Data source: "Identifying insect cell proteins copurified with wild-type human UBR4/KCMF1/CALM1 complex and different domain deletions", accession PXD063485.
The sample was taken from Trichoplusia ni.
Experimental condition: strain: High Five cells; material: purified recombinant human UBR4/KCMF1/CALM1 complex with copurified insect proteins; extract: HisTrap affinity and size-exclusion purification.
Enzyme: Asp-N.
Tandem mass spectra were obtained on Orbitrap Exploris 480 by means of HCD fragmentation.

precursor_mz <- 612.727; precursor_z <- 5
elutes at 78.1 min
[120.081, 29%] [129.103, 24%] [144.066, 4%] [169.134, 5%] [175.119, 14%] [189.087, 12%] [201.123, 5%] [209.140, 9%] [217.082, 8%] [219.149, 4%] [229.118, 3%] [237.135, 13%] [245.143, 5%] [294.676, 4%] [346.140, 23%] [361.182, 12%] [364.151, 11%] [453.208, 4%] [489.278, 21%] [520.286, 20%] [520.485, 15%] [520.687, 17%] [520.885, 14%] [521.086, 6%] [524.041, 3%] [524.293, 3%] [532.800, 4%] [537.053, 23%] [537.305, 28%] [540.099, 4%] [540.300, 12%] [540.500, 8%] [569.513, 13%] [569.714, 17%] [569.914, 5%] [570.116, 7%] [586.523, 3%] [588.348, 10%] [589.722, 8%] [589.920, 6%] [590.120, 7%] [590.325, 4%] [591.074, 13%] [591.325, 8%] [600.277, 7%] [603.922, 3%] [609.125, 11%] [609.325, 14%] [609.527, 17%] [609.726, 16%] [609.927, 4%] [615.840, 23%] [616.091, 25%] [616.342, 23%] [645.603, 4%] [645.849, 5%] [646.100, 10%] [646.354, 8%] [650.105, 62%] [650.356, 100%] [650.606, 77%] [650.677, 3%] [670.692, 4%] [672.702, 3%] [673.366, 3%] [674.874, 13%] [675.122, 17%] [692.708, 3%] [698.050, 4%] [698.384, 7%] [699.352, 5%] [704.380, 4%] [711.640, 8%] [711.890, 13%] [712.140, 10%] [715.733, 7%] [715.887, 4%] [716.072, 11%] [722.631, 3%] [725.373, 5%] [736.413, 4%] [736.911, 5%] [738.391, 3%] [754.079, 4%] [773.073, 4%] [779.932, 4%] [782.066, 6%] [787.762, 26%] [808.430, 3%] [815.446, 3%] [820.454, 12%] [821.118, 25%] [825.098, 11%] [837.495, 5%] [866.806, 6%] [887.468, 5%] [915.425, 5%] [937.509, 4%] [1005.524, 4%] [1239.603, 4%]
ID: DTFVHVTDLSGRETIARVTGGMKVKADR
Confidence in the match: 90%
Modifications: none
Elemental formula: C130H219N41O42S
Protein's organism: Trichoplusia ni
Residues the ladder does not order: V4-H5, L9-G21, A26-D27
Fragment matches: imm. F = 120.081, y1 = 175.119, a2 = 189.087, b2 = 217.082, y4^2 = 245.143, y5^2 = 294.676, b3-H2O = 346.140, y3 = 361.182, b3 = 364.151, internal HVTD = 453.208, y4 = 489.278, y25^5 = 540.099, y25^5 iso1 = 540.300, y25^5 iso2 = 540.500, y26^5 = 569.513, y26^5 iso1 = 569.714, y26^5 iso2 = 569.914, y26^5 iso3 = 570.116, y5 = 588.348, y27^5 = 589.722, y27^5 iso1 = 589.920, y27^5 iso2 = 590.120, y27^5 iso3 = 590.325, b5 = 600.277, precursor-H2O^5 = 609.125, precursor-NH3^5 = 609.325, precursor-NH3^5 iso1 = 609.527, precursor-NH3^5 iso2 = 609.726, precursor-NH3^5 iso3 = 609.927, b6 = 699.352, y20^3 = 715.733, y20^3 iso1 = 716.072, b21^3 = 738.391, y21^3 = 754.079, b22^3 = 782.066, y22^3 = 787.762, y8-NH3 = 887.468, b8 = 915.425